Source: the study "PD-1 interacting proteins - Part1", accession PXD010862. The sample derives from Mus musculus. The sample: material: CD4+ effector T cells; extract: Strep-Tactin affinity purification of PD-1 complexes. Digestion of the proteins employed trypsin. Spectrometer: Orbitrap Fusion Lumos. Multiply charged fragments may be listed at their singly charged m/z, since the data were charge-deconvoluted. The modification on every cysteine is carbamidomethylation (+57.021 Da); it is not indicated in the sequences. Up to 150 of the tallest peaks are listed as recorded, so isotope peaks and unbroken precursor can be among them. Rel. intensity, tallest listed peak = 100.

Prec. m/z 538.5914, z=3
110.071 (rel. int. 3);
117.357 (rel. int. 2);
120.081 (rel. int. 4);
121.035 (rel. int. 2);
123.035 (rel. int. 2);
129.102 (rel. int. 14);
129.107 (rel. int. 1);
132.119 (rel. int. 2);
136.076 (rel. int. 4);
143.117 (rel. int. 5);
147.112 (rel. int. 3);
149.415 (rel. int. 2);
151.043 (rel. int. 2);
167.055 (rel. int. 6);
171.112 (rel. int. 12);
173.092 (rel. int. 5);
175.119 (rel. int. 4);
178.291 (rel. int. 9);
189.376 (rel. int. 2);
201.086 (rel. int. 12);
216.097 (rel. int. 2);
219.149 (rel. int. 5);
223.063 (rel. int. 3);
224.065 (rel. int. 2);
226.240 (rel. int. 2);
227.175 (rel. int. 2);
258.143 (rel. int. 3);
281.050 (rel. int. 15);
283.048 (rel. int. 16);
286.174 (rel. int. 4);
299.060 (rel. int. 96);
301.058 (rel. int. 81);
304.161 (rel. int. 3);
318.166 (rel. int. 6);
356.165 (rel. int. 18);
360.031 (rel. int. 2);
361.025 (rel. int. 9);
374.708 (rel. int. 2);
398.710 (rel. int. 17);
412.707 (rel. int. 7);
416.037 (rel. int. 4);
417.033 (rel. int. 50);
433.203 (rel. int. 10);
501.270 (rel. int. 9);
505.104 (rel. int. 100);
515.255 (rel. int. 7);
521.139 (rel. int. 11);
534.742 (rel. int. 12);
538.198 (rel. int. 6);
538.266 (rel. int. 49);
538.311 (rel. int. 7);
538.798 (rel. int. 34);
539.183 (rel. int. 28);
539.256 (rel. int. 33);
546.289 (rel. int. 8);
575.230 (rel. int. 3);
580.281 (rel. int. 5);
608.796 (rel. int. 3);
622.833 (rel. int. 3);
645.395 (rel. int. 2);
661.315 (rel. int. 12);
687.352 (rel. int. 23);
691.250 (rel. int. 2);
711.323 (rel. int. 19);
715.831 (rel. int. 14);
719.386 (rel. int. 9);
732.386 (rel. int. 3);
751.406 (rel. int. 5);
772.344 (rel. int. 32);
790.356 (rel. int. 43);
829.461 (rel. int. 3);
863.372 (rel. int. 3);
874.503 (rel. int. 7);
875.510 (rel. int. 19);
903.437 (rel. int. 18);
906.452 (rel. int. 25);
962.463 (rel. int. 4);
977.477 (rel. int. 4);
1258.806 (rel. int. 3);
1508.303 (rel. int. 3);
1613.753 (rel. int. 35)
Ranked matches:
* NKHEAMIT(fo)DLEER	0.90
Formula: C66H108N20O25S
Explained intensity: 22%
Bonds covered: 8 of 12
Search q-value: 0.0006
Organism: Mus musculus
Precursor neutral mass: 1612.752 Da
Order not fixed by the main ion series: N1-A5
Labelled peaks: 110.071 Imm-H, 175.119 y1+, 304.161 y2+, 356.165 b6++, 412.707 b7++, 433.203 y3+, 534.742 b9++, 546.289 y4+, 580.281 b5+, 661.315 y5+, 711.323 b6+, 772.344 y6-H2O+, 790.356 y6+, 903.437 y7+, 1613.753 p+